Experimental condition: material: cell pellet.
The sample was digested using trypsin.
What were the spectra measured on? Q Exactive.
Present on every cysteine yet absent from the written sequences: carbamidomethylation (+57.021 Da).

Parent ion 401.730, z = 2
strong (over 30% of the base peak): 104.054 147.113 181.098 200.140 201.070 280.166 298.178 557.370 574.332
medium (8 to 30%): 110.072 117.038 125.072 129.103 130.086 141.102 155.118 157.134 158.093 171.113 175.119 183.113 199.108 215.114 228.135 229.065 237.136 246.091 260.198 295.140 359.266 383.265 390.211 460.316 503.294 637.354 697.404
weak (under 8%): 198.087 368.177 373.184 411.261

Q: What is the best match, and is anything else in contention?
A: MNPTVIK (prob. 0.99)

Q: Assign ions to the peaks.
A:
104.054	imm M
129.103	y1-H2O+
130.086	y1-NH3+
147.113	y1+
229.065	b2-NH3+
246.091	b2+
260.198	y2+
280.166	int. PTV-H2O
298.178	int. PTV
359.266	y3+
411.261	int. PTVI
460.316	y4+
557.370	y5+

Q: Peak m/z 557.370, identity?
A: m/z 557.370 corresponds to y5+, i.e. the last 5 residues (PTVIK), charge 1+.

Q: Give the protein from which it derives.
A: Phospho-sugar mutase (pgcA, A0A0B7H150, Treponema phagedenis), residues 64 to 70.

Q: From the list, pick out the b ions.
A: b2.